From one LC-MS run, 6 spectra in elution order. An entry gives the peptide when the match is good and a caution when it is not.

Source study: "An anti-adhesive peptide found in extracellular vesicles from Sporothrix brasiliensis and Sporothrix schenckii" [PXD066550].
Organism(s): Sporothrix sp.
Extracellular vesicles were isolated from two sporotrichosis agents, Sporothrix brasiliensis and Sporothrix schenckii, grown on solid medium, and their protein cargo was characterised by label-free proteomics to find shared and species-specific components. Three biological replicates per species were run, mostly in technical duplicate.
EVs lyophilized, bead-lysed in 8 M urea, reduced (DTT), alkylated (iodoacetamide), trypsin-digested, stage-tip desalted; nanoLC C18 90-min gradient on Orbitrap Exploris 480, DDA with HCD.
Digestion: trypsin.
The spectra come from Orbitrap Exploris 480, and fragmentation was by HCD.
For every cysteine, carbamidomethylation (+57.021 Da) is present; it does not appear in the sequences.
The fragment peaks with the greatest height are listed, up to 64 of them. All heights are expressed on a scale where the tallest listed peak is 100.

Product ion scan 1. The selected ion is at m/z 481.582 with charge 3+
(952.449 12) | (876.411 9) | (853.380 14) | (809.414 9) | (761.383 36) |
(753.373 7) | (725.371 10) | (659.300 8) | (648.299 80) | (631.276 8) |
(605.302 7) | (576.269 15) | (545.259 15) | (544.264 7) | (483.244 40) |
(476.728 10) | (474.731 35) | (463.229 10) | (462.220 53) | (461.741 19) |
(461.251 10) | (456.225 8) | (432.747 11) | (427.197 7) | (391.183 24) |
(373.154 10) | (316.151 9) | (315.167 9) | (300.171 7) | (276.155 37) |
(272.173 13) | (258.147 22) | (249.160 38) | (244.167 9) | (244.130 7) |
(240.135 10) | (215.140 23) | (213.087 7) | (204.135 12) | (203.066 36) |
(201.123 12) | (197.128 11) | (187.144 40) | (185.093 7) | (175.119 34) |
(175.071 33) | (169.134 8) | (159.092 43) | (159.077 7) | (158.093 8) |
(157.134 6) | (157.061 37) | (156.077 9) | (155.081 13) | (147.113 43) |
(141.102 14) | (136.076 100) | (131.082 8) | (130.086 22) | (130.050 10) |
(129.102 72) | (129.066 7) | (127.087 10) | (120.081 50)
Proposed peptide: YITIVGHNPDEGK
How sure: very strong
Runners-up: none close
Monoisotopic mass: 1441.7201 Da; Explained intensity: 28%
Labelled peaks: y1-H2O at 129.102 | y1-NH3 at 130.086 | imm. Y at 136.076 | y1 at 147.113 | y2 at 204.135 | a2 at 249.160 | y3-H2O at 315.167 | y3-NH3 at 316.151 | y8++ at 427.197 | y9++ at 476.728 | y5 at 545.259 | y6 at 659.300 | y8 at 853.380 | y9 at 952.449

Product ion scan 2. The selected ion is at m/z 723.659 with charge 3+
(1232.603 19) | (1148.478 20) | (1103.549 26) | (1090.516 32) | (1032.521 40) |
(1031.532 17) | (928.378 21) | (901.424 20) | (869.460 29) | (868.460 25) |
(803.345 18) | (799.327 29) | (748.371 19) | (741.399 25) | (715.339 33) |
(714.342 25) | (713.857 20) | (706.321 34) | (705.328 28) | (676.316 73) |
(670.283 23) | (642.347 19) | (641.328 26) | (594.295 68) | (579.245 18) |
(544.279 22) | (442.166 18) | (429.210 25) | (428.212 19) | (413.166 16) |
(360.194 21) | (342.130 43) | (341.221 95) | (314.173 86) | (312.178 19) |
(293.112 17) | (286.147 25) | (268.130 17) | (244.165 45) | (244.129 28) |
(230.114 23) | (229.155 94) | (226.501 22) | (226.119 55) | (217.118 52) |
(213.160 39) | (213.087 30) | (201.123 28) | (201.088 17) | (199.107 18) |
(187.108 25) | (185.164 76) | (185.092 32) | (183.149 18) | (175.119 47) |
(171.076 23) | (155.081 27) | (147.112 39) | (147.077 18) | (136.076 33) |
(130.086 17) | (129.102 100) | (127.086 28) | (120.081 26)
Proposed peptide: [+43.0058]-REPEDEENDEDSVLGAPPK
How sure: very weak
Runners-up: none close
Labelled peaks: y1-H2O at 129.102 | y1-NH3 at 130.086 | y1 at 147.112 | y2 at 244.165 | y3 at 341.221 | b5 at 670.283 | b6 at 799.327 | b7 at 928.378

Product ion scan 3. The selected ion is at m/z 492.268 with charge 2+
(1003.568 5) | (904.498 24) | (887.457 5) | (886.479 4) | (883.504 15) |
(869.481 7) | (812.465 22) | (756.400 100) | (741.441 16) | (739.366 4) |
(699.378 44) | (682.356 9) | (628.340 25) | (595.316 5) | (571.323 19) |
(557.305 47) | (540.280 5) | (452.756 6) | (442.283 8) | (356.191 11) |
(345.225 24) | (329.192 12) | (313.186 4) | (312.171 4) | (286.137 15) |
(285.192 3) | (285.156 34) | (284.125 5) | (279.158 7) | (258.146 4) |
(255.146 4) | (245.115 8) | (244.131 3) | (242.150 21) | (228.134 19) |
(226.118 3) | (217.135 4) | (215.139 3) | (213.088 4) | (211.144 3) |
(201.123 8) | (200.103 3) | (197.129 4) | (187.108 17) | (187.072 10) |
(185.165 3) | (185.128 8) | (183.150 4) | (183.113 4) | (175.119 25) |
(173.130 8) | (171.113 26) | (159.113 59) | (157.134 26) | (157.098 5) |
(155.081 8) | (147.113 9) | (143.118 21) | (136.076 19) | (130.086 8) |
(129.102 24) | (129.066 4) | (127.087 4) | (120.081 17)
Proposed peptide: [+43.0058]-AIGAAPDAVR
How sure: strong
Runners-up: none close
Monoisotopic mass: 982.5196 Da; Explained intensity: 51%
Labelled peaks: internal GA at 129.066 | internal IG-CO at 143.118 | internal IG at 171.113 | y1 at 175.119 | internal DA at 187.072 | internal GAA at 200.103 | internal PD at 213.088 | b2 at 228.134 | internal IGA at 242.150 | y5++ at 279.158 | internal APD at 284.125 | b3 at 285.156 | internal IGAA at 313.186 | y3 at 345.225 | b4 at 356.191 | y5-NH3 at 540.280 | y5 at 557.305 | y6 at 628.340 | y7-NH3 at 682.356 | y7 at 699.378 | y8-NH3 at 739.366 | y8 at 756.400 | y9 at 869.481

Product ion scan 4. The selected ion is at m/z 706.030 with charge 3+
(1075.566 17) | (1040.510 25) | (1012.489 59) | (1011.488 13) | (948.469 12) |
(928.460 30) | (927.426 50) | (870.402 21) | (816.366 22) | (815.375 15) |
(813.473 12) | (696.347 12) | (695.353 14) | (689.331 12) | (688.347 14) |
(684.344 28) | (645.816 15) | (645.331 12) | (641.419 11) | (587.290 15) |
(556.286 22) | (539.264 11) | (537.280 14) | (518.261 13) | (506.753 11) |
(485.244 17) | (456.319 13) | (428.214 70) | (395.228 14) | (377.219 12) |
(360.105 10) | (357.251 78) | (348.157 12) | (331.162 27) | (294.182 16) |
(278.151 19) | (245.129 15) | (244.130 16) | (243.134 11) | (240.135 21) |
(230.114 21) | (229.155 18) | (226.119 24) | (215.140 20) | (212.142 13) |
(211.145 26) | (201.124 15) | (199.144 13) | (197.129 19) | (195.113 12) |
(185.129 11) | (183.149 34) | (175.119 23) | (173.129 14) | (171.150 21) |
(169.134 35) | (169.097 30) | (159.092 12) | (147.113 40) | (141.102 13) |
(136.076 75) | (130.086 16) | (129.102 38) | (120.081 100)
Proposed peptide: RAEQAQADGLFDDEIVPIK via the M+1 peak
How sure: very strong
Runners-up: none close
Monoisotopic mass: 2114.0644 Da; Explained intensity: 34%
Labelled peaks: imm. F at 120.081 | y1-H2O at 129.102 | y1-NH3 at 130.086 | y1 at 147.113 | y3 at 357.251 | internal DDE at 360.105 | y4 at 456.319 | b4 at 485.244 | b5-NH3 at 539.264 | b5 at 556.286 | b6 at 684.344 | y7 at 813.473 | b8 at 870.402 | b9 at 927.426 | b10 at 1040.510 | y9 at 1075.566

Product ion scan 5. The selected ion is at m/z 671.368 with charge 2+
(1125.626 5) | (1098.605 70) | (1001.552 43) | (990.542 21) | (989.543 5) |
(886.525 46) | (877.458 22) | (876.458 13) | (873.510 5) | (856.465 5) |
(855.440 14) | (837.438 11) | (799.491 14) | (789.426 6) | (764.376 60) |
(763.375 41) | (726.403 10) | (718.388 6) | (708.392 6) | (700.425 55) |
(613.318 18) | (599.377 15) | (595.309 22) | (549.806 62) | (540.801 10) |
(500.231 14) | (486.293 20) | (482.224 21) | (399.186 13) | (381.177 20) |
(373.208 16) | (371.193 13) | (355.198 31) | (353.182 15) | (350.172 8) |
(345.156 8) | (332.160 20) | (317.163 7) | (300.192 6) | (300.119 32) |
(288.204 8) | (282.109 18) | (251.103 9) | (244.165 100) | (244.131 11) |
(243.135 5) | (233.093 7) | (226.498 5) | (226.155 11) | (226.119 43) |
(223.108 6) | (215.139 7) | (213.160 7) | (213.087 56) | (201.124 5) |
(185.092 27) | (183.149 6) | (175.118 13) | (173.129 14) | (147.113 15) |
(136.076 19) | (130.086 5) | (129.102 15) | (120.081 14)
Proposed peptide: [+43.0058]-SLPDSVTIIEPK
How sure: strong
Runners-up: none close
Monoisotopic mass: 1340.7187 Da; Explained intensity: 62%
Labelled peaks: y1-H2O at 129.102 | y1-NH3 at 130.086 | y1 at 147.113 | internal VT-CO at 173.129 | internal PD-CO at 185.092 | internal VT at 201.124 | internal PD at 213.087 | internal TI at 215.139 | b2-H2O at 226.119 | y2-H2O at 226.155 | internal IE at 243.135 | b2 at 244.131 | y2 at 244.165 | internal PDS-H2O at 282.109 | internal PDS at 300.119 | y3-H2O at 355.198 | y3 at 373.208 | internal PDSV at 399.186 | y4 at 486.293 | y10-H2O++ at 540.801 | y10++ at 549.806 | y5 at 599.377 | internal PDSVTI at 613.318 | y6 at 700.425 | y7 at 799.491 | y8 at 886.525 | y9 at 1001.552 | y10 at 1098.605

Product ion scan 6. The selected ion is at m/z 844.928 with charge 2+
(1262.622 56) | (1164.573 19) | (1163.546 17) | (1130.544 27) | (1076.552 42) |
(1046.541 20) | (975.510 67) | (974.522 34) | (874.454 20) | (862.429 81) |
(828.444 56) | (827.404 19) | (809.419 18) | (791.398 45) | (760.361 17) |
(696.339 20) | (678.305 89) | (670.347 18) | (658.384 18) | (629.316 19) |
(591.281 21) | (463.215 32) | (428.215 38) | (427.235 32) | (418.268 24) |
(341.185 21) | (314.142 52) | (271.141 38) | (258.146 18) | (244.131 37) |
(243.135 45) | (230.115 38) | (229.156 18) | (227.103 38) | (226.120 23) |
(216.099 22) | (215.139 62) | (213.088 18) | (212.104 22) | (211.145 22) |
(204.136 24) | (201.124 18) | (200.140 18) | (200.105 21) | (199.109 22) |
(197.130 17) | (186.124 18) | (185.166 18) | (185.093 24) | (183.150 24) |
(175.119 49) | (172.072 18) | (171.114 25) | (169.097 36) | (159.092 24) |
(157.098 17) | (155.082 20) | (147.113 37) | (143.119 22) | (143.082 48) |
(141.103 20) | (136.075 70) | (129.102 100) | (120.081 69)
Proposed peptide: [+43.0058]-VGNLGETIAISQSGDGK
How sure: moderate
Runners-up: none close
Labelled peaks: y1-H2O at 129.102 | b1 at 143.082 | y1 at 147.113 | y2-H2O at 186.124 | b2 at 200.105 | y2 at 204.136 | b3 at 314.142 | b4 at 427.235 | y5 at 463.215 | y6 at 591.281 | y7 at 678.305 | b7-H2O at 696.339 | y8 at 791.398 | b8-H2O at 809.419 | y9 at 862.429 | y10 at 975.510 | y11 at 1076.552 | y13 at 1262.622